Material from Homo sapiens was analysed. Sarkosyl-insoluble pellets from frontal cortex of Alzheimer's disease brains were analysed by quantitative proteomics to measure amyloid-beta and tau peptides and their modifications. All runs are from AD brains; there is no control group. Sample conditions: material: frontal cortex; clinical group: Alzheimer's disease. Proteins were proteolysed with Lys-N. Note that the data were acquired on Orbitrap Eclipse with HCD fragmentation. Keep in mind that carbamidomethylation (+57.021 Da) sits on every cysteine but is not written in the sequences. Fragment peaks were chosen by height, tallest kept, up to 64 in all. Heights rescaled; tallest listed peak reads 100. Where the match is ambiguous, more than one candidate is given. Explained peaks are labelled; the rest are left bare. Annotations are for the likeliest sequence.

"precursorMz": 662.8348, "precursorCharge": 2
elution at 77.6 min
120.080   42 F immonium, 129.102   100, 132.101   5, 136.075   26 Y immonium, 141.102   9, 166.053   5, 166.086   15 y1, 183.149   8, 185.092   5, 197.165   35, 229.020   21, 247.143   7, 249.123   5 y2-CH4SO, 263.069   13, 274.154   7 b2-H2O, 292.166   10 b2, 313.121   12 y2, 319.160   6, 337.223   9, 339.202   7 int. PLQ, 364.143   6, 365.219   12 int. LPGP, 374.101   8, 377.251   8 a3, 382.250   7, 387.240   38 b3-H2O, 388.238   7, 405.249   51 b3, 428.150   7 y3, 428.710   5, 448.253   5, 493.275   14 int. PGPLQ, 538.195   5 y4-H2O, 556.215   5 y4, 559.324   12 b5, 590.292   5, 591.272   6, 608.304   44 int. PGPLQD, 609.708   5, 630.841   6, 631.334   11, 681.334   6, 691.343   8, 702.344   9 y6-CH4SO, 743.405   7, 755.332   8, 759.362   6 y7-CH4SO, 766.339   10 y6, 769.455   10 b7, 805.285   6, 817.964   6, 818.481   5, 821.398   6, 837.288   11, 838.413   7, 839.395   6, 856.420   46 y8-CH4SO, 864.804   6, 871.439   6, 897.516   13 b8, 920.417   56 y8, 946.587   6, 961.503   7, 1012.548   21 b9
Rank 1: KYLPGPLQDM(ox)F
Confidence in the match: near certain, 99%
Close rivals: none
Mods: oxidation on M10
Error: +1.3 ppm
Bond coverage: 7 of 10
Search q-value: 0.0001